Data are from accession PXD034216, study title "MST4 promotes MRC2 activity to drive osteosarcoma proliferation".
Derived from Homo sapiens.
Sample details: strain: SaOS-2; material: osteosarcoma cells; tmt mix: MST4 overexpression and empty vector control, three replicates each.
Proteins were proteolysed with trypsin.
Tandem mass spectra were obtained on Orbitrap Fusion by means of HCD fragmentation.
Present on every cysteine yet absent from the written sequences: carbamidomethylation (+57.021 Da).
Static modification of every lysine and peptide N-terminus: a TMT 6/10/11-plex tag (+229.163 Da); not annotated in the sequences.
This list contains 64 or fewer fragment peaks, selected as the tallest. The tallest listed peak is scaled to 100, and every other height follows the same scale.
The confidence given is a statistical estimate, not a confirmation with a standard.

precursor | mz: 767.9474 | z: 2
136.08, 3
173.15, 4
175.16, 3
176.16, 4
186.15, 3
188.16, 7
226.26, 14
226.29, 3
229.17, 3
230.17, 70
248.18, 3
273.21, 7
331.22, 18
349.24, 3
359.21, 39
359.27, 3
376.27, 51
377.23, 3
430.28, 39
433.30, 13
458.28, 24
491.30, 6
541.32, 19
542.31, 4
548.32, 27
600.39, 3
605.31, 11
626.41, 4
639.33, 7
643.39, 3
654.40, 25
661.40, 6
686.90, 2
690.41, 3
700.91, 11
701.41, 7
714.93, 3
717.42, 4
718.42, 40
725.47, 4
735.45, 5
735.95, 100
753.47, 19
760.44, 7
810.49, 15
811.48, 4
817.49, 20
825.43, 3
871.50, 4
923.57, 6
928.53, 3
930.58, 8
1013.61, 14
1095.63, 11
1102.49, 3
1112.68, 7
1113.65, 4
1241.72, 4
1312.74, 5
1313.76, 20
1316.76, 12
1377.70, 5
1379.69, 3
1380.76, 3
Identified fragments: 230.17 (intact tag), 331.22 (a1), 359.21 (b1), 376.27 (y1), 430.28 (a2), 458.28 (b2), 491.30 (y2), 541.32 (b3-CH4SO), 548.32 (y3), 605.31 (b3), 643.39 (y4-H2O), 654.40 (b4-CH4SO), 661.40 (y4), 701.41 (y5-NH3), 718.42 (y5), 735.95 (p-CH4SO²⁺), 753.47 (b5-CH4SO), 810.49 (b6-CH4SO), 817.49 (y6), 923.57 (b7-CH4SO), 930.58 (y7), 1013.61 (y8-CH4SO), 1095.63 (b9-CH4SO), 1112.68 (y9-CH4SO)
Rank 1: EVM[Oxidation]LVGIGDK
Confidence: very strong
Close rivals: none found
Mods: oxidation on M3 | Precursor error: -2.6 ppm | Intensity explained: 74% | Source protein: ATP synthase F(1) complex subunit gamma, mitochondrial (ATP5F1C, P36542) | Residues whose order the peaks leave open: none